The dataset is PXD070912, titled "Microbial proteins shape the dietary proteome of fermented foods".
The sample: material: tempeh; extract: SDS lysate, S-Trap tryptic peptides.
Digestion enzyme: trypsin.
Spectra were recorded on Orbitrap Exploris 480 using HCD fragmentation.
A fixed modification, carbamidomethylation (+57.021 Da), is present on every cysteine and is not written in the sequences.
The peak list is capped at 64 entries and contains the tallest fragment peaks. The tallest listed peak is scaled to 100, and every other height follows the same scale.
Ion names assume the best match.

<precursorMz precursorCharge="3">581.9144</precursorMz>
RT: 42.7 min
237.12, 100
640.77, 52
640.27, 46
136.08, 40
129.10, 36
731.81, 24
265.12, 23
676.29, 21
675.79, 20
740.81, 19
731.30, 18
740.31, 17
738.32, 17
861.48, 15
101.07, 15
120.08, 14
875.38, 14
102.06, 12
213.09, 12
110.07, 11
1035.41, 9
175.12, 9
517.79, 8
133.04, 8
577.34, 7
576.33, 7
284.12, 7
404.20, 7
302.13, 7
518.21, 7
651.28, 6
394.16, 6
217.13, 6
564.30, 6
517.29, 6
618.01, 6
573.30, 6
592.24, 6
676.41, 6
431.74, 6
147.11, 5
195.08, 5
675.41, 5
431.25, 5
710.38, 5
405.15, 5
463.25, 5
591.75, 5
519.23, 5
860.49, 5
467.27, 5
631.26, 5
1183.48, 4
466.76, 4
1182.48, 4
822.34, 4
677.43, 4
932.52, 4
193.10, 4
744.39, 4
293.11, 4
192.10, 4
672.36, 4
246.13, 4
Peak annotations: 175.12 y(1) +R, 651.28 y(5), 738.32 y(6) +S, 875.38 y(7) +H, 1035.41 y(8) +C, 518.21 y(8)²⁺, 1182.48 y(9) +F, 591.75 y(9)²⁺, 640.27 y(10)²⁺ +P, 675.79 y(11)²⁺ +A, 740.31 y(12)²⁺ +Q(deam), 265.12 b(2) +TY, 394.16 b(3) +Q(deam), 405.15 y(3)-NH3, 631.26 y(10)-H2O²⁺, 731.30 y(12)-H2O²⁺, 731.81 y(12)-NH3²⁺, 237.12 a(2), 293.11 internal YQ(deam), 101.07 Imm-Q, 110.07 Imm-H, 120.08 Imm-F, 133.04 Imm-C(cam), 136.08 Imm-Y, 592.24 y(9)²⁺ isotope, 640.77 y(10)²⁺ isotope, 676.29 y(11)²⁺ isotope, 740.81 y(12)²⁺ isotope, 1183.48 y(9) isotope
Proposed sequence: TYQ(deam)APFCHSTQCSR
Estimated confidence: almost certain
Calculated mass: 1742.7141 Da
Precursor error: +4.2 ppm
Precursor neutral mass: 1742.721 Da